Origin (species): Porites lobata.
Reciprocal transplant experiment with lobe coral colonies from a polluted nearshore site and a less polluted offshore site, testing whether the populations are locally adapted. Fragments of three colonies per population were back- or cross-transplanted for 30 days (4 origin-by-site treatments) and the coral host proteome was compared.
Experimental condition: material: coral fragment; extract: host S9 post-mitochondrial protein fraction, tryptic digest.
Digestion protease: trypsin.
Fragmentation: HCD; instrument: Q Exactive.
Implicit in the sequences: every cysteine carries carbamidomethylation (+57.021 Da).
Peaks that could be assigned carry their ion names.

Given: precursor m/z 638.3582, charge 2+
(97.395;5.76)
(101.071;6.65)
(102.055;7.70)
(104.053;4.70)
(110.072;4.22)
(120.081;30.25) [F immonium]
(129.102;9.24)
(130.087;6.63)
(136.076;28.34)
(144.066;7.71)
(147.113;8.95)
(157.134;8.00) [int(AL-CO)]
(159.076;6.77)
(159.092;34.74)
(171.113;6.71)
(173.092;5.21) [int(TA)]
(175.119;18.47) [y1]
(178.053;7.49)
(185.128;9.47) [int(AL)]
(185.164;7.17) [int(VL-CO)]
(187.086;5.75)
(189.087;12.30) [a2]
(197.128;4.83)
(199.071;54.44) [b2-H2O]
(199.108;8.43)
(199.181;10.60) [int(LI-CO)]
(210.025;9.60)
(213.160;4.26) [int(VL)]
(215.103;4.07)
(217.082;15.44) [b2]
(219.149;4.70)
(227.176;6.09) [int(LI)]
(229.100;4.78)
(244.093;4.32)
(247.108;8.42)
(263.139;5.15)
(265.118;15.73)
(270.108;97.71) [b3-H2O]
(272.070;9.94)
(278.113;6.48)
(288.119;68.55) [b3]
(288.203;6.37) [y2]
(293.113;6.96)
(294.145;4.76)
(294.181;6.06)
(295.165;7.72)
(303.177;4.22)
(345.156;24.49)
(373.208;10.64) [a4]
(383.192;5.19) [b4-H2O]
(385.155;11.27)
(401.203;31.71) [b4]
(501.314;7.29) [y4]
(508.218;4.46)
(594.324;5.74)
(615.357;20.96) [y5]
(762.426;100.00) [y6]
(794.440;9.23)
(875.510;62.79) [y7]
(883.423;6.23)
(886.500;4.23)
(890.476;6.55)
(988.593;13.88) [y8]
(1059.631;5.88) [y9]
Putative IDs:
  DTALIFNNVLR - secure, 99%
PTMs: none
Calculated monoisotopic mass: 1274.6983 Da
Cleavages seen: 8 of 10
Organism: Porites lobata
Neutral mass: 1274.702 Da
Order taken from the database: D1-T2, N8-V9